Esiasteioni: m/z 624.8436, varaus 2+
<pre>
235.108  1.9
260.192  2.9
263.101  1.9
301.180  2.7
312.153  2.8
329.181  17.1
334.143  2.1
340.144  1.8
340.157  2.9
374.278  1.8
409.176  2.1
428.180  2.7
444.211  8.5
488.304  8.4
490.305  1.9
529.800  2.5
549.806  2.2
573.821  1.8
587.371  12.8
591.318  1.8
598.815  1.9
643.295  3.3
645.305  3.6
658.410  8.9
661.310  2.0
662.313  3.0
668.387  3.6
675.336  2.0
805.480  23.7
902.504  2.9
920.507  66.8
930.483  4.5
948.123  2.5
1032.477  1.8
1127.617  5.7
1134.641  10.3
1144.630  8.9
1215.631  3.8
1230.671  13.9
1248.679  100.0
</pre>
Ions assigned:
mz,ion
235.108,internal DF-28
260.192,y2
263.101,internal DF
312.153,b2-17
329.181,b2
444.211,b3
488.304,y4
587.371,y5
658.410,y6
662.313,b5
805.480,y7
902.504,y8-18
920.507,y8
1134.641,y9
1248.679,precursor
Potential peptides:
1) NK(hib)DFAVDIIK (prob. 0.90)
Elemental formula: C57H93N13O18
Theoretical neutral mass: 1247.6762 Da
Cleavages seen: 7 of 9
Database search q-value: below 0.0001
Source protein: Inorganic pyrophosphatase (Ppa1, Q9D819)
Observed mass: 1247.673 Da
Order not fixed by the main ion series: D7-I8, I9-K10

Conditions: Sample source (organism): Mus musculus. Proteins were proteolysed with trypsin. Mass spectrometer used: timsTOF Pro. Fragments with a clear isotope pattern were recalculated as singly charged ions.